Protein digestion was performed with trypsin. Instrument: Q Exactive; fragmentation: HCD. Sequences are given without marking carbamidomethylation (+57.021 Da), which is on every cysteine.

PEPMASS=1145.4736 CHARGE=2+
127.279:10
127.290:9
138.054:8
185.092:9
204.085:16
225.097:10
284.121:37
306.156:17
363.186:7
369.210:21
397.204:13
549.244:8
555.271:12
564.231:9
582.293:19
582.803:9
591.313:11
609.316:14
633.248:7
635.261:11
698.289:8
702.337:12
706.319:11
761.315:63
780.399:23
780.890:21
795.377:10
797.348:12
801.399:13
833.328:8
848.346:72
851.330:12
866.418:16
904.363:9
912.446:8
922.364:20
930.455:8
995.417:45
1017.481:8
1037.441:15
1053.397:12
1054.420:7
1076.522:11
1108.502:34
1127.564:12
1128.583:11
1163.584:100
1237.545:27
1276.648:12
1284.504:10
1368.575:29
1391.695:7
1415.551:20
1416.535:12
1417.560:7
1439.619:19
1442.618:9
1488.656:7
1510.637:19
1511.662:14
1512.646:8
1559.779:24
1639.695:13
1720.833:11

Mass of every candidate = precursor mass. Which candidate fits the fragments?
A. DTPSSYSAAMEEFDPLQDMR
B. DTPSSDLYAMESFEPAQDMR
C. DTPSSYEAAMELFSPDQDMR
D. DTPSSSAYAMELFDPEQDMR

C

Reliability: firm
Peaks accounted for:
185.092,PS internal
306.156,y2
549.244,y4
633.248,b6-H2O
635.261,PSSYEA internal
761.315,y6
833.328,b8-H2O
848.346,y7
851.330,b8
904.363,b9-H2O
922.364,b9
995.417,y8
1037.441,y18^2
1053.397,b10
1108.502,y9
1237.545,y10
1368.575,y11
1439.619,y12
1442.618,b13
1510.637,y13
1639.695,y14